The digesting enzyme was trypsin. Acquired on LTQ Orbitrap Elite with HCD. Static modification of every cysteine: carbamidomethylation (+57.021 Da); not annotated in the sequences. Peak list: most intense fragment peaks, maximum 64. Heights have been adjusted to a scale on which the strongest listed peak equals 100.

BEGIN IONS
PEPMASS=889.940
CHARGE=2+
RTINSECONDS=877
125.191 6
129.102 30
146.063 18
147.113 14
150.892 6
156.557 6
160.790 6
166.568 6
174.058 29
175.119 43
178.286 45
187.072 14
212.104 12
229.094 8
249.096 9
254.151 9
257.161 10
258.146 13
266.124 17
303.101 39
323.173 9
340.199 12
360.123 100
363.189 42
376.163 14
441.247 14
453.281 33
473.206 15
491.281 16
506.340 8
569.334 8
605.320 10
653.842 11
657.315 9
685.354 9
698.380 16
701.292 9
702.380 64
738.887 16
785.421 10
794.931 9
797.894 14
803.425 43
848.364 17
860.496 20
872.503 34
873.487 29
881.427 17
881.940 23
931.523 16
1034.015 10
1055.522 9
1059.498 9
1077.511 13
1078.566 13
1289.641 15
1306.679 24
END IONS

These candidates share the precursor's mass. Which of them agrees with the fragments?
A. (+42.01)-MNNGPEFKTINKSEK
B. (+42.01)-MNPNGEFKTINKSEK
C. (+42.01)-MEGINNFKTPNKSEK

Answer: C

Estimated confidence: 0.99
Peak assignments: 129.10 -> y1-H2O, 146.06 -> a1, 147.11 -> y1, 174.06 -> b1, 187.07 -> internal EG, 212.10 -> internal PN, 229.09 -> internal NN, 258.15 -> y2-H2O, 303.10 -> b2, 340.20 -> internal PNK, 360.12 -> b3, 363.19 -> y3, 376.16 -> internal NNF, 441.25 -> internal KTPN, 473.21 -> b4, 491.28 -> y4, 605.32 -> y5, 653.84 -> y11 2+, 685.35 -> y6-NH3, 701.29 -> b6, 702.38 -> y6, 738.89 -> y13 2+, 785.42 -> y7-H2O, 803.43 -> y7, 848.36 -> b7, 881.43 -> prec-NH3 2+, 931.52 -> y8, 1059.50 -> b9-H2O, 1077.51 -> b9, 1289.64 -> y11-NH3, 1306.68 -> y11